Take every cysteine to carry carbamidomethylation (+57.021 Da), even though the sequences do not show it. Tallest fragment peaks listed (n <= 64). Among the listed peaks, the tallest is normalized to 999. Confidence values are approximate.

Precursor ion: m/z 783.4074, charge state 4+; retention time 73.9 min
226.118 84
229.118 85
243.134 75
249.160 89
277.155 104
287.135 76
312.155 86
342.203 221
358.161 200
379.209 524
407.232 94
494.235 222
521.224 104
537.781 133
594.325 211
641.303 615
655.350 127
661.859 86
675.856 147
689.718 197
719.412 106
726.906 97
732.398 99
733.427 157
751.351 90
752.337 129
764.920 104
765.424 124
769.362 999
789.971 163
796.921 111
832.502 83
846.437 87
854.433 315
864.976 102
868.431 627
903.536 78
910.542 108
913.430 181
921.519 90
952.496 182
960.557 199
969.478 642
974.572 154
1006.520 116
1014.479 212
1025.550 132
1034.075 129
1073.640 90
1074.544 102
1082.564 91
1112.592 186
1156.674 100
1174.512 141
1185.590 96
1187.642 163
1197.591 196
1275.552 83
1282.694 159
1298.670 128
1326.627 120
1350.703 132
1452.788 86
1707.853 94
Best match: IVEPGTIDVSHGPILYLEDLTVQFDGFR
Confidence: good, 90%
Alternatives: none
PTMs: none; Share of listed intensity explained: 49%
Matched peaks:
229.12,int. VE
243.13,int. LE
249.16,int. LY-CO
277.16,int. LY
342.20,b(3)
358.16,int. LED
379.21,y(3)
494.24,y(4)
521.22,int. YLED
641.30,y(5)
751.35,y(6)-H2O
752.34,y(6)-NH3
764.92,b(15)^2
765.42,b(15)^2 M+1
769.36,y(6)
868.43,y(7)
969.48,y(8)
1006.52,y(27)^3
1082.56,y(9)
1197.59,y(10)
1326.63,y(11)

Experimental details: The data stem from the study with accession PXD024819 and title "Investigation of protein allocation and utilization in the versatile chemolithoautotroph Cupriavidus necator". The sample was sourced from Cupriavidus necator H16. The protease used was trypsin. Instrument and fragmentation method: Q Exactive HF, HCD.